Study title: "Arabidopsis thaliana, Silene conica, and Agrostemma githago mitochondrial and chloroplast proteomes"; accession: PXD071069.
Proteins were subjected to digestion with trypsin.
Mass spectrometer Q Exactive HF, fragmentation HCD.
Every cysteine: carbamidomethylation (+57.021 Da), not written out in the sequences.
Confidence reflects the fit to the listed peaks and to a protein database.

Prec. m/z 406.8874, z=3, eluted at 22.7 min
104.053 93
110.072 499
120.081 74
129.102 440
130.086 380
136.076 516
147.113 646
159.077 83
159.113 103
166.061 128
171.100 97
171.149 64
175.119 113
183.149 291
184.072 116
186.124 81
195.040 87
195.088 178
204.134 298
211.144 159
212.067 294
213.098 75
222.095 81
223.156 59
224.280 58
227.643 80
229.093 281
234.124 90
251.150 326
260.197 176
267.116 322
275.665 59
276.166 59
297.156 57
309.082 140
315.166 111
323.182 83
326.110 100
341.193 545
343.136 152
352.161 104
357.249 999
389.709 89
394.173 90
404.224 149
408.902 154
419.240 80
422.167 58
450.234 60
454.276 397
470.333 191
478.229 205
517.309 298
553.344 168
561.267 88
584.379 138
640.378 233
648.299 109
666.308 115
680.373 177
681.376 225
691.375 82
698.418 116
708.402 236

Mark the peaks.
{"147.11": "y(1) +K", "204.13": "y(2) +G", "341.19": "y(3) +H", "171.10": "y(3)^2", "454.28": "y(4) +I", "227.64": "y(4)^2", "553.34": "y(5) +V", "640.38": "y(6) +S", "186.12": "b(2) +KG", "315.17": "b(3) +E", "478.23": "b(4) +Y", "666.31": "b(6) +TS", "129.10": "y(1)-18", "130.09": "y(1)-17", "323.18": "y(3)-18", "297.16": "b(3)-18", "561.27": "b(5)-18", "648.30": "b(6)-18", "450.23": "a(4)", "110.07": "imm. H", "136.08": "imm. Y"}

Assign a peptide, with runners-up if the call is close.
{"KGEYTSVIHGK": "99%"}
Likely also present: NNNIPIK (2+), giving b(2) 229.09, y(2) 260.20, b(3) 343.14, y(3) 357.25, y(4) 470.33, y(5) 584.38, y(6) 698.42